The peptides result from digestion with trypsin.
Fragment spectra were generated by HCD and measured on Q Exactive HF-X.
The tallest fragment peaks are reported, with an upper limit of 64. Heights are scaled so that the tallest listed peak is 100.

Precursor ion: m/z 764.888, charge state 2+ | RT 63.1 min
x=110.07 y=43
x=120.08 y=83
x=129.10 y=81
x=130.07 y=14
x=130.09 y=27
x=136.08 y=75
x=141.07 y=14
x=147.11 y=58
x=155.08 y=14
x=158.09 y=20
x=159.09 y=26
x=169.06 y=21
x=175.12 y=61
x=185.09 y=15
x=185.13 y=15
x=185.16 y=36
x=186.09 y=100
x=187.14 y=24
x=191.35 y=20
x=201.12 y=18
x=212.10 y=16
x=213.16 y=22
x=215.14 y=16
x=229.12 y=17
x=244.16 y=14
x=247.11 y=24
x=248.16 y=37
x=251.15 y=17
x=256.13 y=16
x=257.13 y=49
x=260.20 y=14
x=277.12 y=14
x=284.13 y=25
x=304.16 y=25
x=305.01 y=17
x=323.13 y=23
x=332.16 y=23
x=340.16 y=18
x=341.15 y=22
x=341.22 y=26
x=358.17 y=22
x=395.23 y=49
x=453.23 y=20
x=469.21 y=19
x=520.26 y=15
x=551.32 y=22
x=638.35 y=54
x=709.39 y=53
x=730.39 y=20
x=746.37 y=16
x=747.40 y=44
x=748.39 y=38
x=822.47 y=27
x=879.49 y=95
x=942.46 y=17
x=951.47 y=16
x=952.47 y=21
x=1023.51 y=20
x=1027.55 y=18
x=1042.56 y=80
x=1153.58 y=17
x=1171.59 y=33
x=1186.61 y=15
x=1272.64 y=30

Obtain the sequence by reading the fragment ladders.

At charge 2+, a precursor m/z of 764.888 gives a neutral mass of 1527.761 Da.

y ions read from the C-terminal end; the starting point is water plus a proton (19.018):
y1 147.11: +128.09 = K
y2 248.16: +101.05 = T
y3 395.23: +147.07 = F
y ion 551.32: +156.09 = a gap consistent with R, or G + V
y ion 638.35: +87.03 = S
y ion 709.39: +71.04 = A
y ion 822.47: +113.08 = L/I
y ion 879.49: +57.02 = G
y ion 1042.56: +163.07 = Y
y ion 1171.59: +129.03 = E
y ion 1272.64: +101.05 = T
End of the y ladder to MH+: 256.13 = possibly Q + Q

b series, N-terminal end first, starting from the mass of a proton (1.007):
b2 186.09: +185.08 = a gap consistent with A + N, or G + Q
b3 257.13: +71.04 = A
b4 358.17: +101.04 = T

From these steps alone: <gap 185.08>ATEYGLAS<gap 156.09>FTK. Any L could be I.

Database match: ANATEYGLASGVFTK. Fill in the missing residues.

- AN: calculated 185.080, observed 185.08
- GV: calculated 156.090, observed 156.09
The peptide's calculated mass is 1527.757 Da.

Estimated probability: 0.99
Labelled peaks:
| m/z | ion |
|---|---|
| 147.11 | y1 |
| 248.16 | y2 |
| 395.23 | y3 |
| 551.32 | y5 |
| 638.35 | y6 |
| 709.39 | y7 |
| 822.47 | y8 |
| 879.49 | y9 |
| 1042.56 | y10 |
| 1171.59 | y11 |
| 1272.64 | y12 |
| 186.09 | b2 |
| 257.13 | b3 |
| 358.17 | b4 |
| 129.10 | y1-H2O |
| 130.09 | y1-NH3 |
| 1153.58 | y11-H2O |
| 169.06 | b2-NH3 |
| 340.16 | b4-H2O |
| 341.15 | b4-NH3 |
| 469.21 | b5-H2O |
| 158.09 | a2 |
| 185.13 | LA internal |
| 304.16 | GVF internal |
| 120.08 | F immonium |
| 136.08 | Y immonium |